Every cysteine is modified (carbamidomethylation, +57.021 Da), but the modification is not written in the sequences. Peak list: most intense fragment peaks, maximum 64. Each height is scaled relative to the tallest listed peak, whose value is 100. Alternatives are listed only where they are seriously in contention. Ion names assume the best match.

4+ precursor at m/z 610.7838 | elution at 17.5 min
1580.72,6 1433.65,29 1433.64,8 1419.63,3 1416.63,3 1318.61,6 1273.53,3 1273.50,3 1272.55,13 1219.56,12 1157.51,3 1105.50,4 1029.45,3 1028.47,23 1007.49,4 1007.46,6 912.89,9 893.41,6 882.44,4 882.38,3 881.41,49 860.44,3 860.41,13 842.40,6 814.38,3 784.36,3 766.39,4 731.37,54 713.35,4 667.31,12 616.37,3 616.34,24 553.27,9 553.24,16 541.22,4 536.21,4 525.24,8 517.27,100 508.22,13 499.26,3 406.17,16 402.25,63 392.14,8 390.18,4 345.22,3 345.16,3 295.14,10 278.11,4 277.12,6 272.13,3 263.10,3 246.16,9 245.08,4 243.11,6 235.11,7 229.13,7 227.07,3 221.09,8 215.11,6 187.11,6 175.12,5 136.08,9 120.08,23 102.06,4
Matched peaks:
517.27,y5
402.25,y4
731.37,y7
1433.65,b13
616.34,y6
120.08,Imm-F
406.17,b4
553.24,b5
860.41,y8
1219.56,b11
912.89,b16^2+
246.16,y2
136.08,Imm-Y
1433.64,y13-NH3
221.09,b2
229.13,y2-NH3
1580.72,b14
1318.61,b12
243.11,int. GGQ
842.40,y8-H2O
277.12,int. FE
175.12,y1
390.18,int. GGQF
713.35,y7-H2O
536.21,b5-NH3
1105.50,b10
278.11,b3
102.06,Imm-E
1007.49,y9
272.13,int. VDG
345.22,y3
263.10,int. DF
1416.63,b13-NH3
499.26,y5-H2O
Best match: YGGQFPSRPDNVDFEDVDGVAR (confidence 99%)
Modifications: none
Error: -1.2 ppm
Matched intensity: 68%
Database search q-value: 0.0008
Residues whose order the peaks leave open: Y1-G2, P6-D10

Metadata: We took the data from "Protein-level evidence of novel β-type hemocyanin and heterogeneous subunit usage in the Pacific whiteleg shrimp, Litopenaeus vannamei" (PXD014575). Sample source (organism): Penaeus vannamei. Sample conditions: material: hemolymph. Protease for the digest: trypsin. MS instrument: TripleTOF 5600.